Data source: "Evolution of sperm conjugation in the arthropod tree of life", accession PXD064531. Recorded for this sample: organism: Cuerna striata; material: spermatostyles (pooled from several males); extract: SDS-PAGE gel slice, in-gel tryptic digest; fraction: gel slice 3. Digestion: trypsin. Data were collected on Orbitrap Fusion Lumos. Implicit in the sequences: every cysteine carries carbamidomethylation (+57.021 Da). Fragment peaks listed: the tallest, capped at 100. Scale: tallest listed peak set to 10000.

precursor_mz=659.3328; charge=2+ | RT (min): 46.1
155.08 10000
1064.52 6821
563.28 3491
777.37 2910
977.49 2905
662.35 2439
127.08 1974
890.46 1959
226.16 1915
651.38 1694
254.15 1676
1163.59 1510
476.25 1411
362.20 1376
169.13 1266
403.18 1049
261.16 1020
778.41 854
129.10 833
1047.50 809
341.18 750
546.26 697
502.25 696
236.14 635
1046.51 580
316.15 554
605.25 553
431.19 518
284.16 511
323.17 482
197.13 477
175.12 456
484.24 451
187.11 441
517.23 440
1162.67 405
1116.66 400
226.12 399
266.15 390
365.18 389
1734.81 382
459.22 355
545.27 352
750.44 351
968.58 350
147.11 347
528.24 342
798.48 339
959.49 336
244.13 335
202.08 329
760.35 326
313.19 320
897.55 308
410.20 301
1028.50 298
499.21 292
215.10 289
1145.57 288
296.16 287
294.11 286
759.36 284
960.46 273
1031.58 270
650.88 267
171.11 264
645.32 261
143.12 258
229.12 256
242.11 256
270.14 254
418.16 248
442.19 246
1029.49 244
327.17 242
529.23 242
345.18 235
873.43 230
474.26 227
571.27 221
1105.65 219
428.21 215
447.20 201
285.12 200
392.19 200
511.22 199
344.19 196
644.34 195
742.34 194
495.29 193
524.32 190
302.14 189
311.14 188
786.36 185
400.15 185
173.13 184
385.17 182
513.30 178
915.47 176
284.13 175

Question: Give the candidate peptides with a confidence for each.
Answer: GPVSSIDVSNTNK (confidence 0.90)

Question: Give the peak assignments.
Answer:
mz,ion
129.10,y1-H2O+
147.11,y1+
155.08,b2+
169.13,internal PV-CO
187.11,internal VS
197.13,internal PV
202.08,internal SN
215.10,internal DV
226.16,a3+
229.12,internal ID
236.14,b3-H2O+
244.13,y2-NH3+
254.15,b3+
261.16,y2+
266.15,internal PVS-H2O
284.13,internal DVS-H2O
284.16,internal PVS
302.14,internal DVS
313.19,a4+
316.15,internal SID
323.17,b4-H2O+
341.18,b4+
344.19,y3-H2O+
345.18,y3-NH3+
362.20,y3+
403.18,internal SSID
410.20,b5-H2O+
428.21,b5+
459.22,y4-NH3+
476.25,y4+
545.27,y5-H2O+
546.26,y5-NH3+
563.28,y5+
644.34,y6-H2O+
645.32,y6-NH3+
662.35,y6+
759.36,y7-H2O+
760.35,y7-NH3+
777.37,y7+
873.43,y8-NH3+
890.46,y8+
959.49,y9-H2O+
960.46,y9-NH3+
977.49,y9+
1046.51,y10-H2O+
1047.50,y10-NH3+
1064.52,y10+
1163.59,y11+

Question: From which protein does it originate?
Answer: Cilia- and flagella-associated protein 52 (g.14670, A0A1B6GZ07, Cuerna arida), residues 502 to 514.

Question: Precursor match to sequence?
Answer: Error in ppm: -4.7 (calculated m/z 659.3359).